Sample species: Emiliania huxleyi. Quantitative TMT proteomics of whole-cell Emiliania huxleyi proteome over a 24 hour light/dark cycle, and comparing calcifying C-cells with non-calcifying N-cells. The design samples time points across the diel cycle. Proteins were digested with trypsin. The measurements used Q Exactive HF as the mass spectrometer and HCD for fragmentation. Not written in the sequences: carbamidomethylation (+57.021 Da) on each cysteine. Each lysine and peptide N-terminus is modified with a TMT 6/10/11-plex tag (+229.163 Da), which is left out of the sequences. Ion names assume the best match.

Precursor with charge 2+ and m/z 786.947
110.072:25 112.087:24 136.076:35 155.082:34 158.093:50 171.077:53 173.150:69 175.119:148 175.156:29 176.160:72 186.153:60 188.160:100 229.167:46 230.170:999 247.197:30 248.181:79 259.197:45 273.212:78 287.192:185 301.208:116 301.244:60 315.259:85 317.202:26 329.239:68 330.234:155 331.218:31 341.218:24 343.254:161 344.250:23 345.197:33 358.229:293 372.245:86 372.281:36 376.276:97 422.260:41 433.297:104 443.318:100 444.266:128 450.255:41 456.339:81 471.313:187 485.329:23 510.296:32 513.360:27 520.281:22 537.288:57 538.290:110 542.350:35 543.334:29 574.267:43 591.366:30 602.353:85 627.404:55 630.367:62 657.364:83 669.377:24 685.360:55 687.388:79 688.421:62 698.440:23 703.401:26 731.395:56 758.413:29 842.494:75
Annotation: y1 = 376.276 | y2 = 433.297 | y4 = 591.366 | y5 = 688.421 | y7 = 842.494 | b1 = 287.192 | b2 = 358.229 | b3 = 471.313 | b4 = 602.353 | b5 = 731.395 | a1 = 259.197 | a2 = 330.234 | a3 = 443.318 | a5 = 703.401 | tag ion = 230.170
Best candidate: GAIMEGPPGTGK
Probability correct: 0.99
Not ruled out: -
Chemical formula: C63[13C]8H119N15[15N]2O20S
Share of listed intensity explained: 47%
Bond coverage: 9 of 11
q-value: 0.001
Residues whose order the peaks leave open: G6-P7, G9-T10